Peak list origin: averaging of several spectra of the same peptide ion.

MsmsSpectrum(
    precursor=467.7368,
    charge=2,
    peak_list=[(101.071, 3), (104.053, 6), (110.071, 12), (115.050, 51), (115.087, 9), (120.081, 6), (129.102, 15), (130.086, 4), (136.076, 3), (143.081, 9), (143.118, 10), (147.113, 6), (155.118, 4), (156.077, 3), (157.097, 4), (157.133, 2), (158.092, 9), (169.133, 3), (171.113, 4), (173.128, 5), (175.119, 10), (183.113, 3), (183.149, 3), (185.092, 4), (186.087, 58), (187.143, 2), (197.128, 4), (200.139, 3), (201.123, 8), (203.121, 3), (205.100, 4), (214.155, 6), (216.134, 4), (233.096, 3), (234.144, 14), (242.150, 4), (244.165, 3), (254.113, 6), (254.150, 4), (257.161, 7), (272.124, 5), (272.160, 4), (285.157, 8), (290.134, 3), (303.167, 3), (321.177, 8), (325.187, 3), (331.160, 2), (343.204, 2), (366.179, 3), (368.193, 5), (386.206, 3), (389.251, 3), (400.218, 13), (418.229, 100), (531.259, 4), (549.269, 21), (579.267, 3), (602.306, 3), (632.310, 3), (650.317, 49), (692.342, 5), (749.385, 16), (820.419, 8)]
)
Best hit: [Carbamyl]-AAVTMPSSK, firm
Modified residues: carbamylation on the N-terminus
Formula: C38H67N11O14S
Share of listed intensity explained: 80%
From protein: Small ribosomal subunit protein uS8 (rpsH, P0A7W7)
Position in protein: 23-31
Protein's organism: Escherichia coli
Marked peaks: immonium M 104.053, b_1 115.050, y_1-18 129.102, y_1-17 130.086, internal-AV-28 143.118, y_1 147.113, internal-PS-28 157.097, a_2 158.092, internal-AV 171.113, internal-VT-28 173.128, internal-VT-18 183.113, internal-PS 185.092, b_2 186.087, internal-VT 201.123, internal-TM-28 205.100, y_2-18 216.134, internal-TM 233.096, y_2 234.144, internal-PSS-18 254.113, internal-AVT-18 254.150, a_3 257.161, internal-PSS 272.124, internal-AVT 272.160, b_3 285.157, y_3-18 303.167, y_3 321.177, b_4-18 368.193, b_4 386.206, y_4-18 400.218, y_4 418.229, y_5-18 531.259, y_5 549.269, y_6-18 632.310, y_6 650.317, y_7 749.385, y_8 820.419

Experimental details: Species of origin: Escherichia coli. For these spectra the fragmentation method was HCD.